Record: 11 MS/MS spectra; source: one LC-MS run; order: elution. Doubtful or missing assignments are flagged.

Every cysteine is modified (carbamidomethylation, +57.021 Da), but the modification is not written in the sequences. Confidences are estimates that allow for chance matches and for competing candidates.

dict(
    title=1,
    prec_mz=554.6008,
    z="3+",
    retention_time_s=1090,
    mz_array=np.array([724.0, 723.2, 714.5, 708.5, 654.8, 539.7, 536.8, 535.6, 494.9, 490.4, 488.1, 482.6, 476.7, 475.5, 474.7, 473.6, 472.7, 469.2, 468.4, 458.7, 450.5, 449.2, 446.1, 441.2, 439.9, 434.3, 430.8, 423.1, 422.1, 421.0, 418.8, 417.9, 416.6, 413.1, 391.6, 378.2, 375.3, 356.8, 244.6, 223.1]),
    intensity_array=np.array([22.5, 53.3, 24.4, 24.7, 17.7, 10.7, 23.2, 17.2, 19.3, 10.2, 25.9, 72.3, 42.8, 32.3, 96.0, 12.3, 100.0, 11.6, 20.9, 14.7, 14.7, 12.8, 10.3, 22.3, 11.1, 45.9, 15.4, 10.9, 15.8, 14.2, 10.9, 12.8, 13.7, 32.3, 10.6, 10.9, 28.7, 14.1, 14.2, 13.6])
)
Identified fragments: no assignments
Sequence: none found

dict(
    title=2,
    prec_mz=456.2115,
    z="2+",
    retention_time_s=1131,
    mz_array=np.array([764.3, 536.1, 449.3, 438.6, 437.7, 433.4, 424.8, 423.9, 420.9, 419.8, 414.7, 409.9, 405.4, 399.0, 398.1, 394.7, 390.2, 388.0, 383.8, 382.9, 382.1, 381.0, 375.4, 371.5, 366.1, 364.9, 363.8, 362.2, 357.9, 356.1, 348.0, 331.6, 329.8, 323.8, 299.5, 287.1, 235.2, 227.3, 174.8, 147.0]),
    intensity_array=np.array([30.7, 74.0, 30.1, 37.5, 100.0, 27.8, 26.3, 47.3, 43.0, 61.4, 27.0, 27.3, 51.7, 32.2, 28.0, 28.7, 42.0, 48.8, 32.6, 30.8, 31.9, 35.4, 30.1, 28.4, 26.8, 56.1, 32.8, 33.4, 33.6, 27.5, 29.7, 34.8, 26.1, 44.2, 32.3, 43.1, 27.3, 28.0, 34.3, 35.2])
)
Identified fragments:
m/z 147.0: y1
m/z 449.3: y4
m/z 536.1: y5
m/z 764.3: y7
m/z 235.2: a2
m/z 348.0: y3 or a3
Sequence: M[+15.9949]DLSTNSK
Chance of being right: 0.65
Other candidates: something unlisted 0.35

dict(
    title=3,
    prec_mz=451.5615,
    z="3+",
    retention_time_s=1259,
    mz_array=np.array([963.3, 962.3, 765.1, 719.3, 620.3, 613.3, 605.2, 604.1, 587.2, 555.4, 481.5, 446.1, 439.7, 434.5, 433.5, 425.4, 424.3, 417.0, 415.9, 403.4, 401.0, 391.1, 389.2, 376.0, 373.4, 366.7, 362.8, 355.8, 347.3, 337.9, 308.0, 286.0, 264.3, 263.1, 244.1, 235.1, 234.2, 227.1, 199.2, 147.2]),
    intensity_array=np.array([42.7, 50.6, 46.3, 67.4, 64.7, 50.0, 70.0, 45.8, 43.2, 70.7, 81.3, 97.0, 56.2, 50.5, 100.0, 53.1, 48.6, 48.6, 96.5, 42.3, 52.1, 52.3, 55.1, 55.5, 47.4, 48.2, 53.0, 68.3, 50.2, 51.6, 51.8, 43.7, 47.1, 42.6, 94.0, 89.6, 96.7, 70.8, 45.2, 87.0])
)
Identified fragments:
m/z 147.2: y1
m/z 234.2: y2
m/z 347.3: y3
m/z 605.2: y5
m/z 719.3: y6
m/z 424.3: y7²⁺
m/z 962.3: y8
m/z 555.4: y9²⁺
m/z 244.1: b2
m/z 391.1: b3
m/z 604.1: b10²⁺
Sequence: KDFDKNEELSK
Chance of being right: 0.90
Monoisotopic mass: 1351.6620 Da
Share of listed intensity explained: 30%
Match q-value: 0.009

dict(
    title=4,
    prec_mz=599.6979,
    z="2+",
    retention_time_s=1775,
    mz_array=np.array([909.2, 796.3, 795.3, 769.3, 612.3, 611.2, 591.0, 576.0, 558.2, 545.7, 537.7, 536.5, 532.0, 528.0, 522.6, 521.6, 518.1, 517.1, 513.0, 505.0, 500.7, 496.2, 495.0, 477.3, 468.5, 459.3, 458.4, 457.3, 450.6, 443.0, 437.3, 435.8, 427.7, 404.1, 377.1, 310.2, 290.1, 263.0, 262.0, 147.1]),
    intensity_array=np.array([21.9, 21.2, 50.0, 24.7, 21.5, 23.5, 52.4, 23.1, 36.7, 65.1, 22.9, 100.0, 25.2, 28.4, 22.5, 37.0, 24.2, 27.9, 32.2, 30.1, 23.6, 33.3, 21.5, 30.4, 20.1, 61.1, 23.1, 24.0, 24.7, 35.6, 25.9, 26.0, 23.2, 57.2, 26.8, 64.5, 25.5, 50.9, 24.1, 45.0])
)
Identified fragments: no assignments
Sequence: no reliable match

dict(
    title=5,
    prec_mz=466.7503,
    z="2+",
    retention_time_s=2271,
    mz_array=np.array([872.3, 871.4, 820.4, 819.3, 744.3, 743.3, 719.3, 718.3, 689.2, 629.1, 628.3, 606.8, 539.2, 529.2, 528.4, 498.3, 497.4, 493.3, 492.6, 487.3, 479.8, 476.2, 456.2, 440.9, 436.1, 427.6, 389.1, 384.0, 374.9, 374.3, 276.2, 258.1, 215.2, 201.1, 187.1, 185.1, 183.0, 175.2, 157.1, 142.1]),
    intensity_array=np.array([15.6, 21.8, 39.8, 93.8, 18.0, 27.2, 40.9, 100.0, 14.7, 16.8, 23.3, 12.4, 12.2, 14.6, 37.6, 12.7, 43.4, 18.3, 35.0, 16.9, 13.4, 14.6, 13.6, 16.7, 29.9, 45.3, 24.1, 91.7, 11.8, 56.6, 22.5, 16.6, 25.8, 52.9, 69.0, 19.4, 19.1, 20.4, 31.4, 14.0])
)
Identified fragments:
m/z 276.2: y2
m/z 389.1: y3
m/z 718.3: y6
m/z 819.3: y7
m/z 215.2: b2
m/z 187.1: a2
m/z 258.1: a3 or y2-H2O
m/z 719.3: y6+i
m/z 820.4: y7+i
Sequence: ITAEELEK
Chance of being right: 0.55
Other candidates: something unlisted 0.45

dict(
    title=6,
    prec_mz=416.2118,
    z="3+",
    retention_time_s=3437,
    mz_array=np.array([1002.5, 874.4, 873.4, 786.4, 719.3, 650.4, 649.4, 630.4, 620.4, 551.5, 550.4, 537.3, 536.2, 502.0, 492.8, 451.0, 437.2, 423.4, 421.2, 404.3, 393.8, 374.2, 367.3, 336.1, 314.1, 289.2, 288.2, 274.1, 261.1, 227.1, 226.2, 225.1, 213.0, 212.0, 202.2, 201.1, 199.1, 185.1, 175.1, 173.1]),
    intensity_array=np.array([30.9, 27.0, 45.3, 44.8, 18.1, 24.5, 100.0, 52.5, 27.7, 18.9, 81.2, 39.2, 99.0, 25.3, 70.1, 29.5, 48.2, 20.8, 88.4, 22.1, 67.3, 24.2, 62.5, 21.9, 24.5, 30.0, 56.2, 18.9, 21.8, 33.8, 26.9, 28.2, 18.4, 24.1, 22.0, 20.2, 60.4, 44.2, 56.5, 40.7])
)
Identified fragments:
m/z 175.1: y1
m/z 274.1: y2
m/z 421.2: y3
m/z 536.2: y4
m/z 649.4: y5
m/z 786.4: y6
m/z 393.8: y6²⁺
m/z 873.4: y7
m/z 437.2: y7²⁺
m/z 1002.5: y8
m/z 502.0: y8²⁺
m/z 550.4: y9²⁺
m/z 367.3: y9³⁺
m/z 374.2: b3
m/z 404.3: y3-NH3
m/z 227.1: b2-H2O
m/z 537.3: y4+i
m/z 650.4: y5+i
m/z 874.4: y7+i
Sequence: FPESHLDFVR
Chance of being right: 0.99
Monoisotopic mass: 1245.6142 Da
Share of listed intensity explained: 58%
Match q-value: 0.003

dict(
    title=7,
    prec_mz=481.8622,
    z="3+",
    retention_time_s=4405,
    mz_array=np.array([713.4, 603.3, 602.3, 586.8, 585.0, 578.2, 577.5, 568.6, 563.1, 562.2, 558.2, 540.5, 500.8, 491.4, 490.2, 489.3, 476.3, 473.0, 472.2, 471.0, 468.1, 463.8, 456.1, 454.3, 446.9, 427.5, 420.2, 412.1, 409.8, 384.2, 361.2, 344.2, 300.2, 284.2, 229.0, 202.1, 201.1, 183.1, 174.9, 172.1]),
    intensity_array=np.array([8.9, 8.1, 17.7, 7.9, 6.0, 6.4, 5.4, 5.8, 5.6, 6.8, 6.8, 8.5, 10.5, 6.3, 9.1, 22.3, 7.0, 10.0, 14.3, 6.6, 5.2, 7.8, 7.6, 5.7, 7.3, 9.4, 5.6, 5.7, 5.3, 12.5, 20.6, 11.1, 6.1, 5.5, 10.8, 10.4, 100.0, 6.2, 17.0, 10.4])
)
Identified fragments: no assignments
Sequence: none found

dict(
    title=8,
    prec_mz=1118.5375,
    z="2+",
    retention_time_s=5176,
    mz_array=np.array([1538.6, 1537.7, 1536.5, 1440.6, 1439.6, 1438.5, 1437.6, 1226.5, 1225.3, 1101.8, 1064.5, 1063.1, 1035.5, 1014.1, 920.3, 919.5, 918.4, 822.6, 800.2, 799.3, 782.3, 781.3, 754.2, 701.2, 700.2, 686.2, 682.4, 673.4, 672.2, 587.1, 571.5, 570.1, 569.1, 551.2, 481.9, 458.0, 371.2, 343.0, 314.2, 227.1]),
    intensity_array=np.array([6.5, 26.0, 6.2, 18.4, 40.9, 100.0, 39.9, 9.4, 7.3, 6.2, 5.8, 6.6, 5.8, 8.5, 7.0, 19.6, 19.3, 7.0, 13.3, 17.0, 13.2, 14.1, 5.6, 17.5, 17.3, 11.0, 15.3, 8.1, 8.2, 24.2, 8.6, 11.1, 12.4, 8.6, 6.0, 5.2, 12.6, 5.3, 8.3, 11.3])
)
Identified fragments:
m/z 918.4: y8
m/z 1437.6: y13
m/z 371.2: b4
m/z 458.0: b5
m/z 587.1: b6
m/z 700.2: b7
m/z 799.3: b8
m/z 1064.5: y9-NH3
m/z 569.1: b6-H2O
m/z 682.4: b7-H2O
m/z 781.3: b8-H2O
m/z 343.0: a4
m/z 672.2: a7
Sequence: SGPESEIVPDSGYPFEGIEVK
Chance of being right: 0.90
Monoisotopic mass: 2235.0583 Da
Share of listed intensity explained: 33%
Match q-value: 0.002

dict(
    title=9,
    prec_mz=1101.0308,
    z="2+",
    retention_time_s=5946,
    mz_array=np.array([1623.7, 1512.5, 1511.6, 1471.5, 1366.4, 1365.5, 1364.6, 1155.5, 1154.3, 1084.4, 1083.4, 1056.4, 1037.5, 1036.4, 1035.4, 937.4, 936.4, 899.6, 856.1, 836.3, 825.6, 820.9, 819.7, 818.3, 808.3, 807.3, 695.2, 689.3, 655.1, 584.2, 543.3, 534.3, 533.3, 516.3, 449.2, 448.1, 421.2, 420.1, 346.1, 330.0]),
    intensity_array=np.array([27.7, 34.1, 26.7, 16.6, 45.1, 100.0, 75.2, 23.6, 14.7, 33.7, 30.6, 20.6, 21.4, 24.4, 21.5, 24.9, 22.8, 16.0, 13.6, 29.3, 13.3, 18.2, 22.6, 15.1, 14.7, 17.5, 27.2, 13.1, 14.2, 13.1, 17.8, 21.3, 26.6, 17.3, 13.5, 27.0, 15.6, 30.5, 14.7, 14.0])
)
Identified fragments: no assignments
Sequence: unassigned

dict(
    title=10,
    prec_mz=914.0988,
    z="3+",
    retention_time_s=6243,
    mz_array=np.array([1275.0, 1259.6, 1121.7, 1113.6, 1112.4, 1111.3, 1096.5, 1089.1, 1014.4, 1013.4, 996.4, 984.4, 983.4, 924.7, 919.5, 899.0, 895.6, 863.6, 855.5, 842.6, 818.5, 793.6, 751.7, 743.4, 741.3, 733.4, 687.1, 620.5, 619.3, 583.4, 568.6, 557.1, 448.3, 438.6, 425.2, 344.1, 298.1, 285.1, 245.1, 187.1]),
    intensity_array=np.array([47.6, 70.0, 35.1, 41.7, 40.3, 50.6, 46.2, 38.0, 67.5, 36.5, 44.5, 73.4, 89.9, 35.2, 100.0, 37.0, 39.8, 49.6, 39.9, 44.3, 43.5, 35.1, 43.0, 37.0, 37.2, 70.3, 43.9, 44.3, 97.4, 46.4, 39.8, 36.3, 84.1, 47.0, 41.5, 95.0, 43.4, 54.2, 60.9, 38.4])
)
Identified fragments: no assignments
Sequence: unknown

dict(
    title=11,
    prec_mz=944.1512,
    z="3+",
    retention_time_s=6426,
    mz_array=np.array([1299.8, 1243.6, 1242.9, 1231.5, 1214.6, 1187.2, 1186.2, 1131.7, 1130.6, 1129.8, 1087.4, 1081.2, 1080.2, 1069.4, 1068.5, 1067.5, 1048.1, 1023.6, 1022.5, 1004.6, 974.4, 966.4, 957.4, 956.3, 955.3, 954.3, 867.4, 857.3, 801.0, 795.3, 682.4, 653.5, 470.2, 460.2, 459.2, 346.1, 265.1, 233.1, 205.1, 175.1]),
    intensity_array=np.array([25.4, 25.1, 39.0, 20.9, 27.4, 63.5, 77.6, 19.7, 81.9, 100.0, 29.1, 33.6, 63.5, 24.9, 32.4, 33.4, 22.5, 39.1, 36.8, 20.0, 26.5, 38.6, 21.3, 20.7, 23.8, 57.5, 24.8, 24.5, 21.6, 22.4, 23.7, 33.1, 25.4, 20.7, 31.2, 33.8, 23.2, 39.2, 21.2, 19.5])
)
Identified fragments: no assignments
Sequence: no confident match

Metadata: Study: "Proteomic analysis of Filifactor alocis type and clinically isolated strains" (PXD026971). Taxon: Filifactor alocis. Sample conditions: material: cells; medium: fastidious anaerobe agar; time: 3 days; extract: tryptic digest (PreOmics iST). The proteins were cleaved with trypsin. Instrument: Orbitrap Fusion; fragmentation: HCD. Fragments were measured at unit resolution, so match them within 0.5 m/z.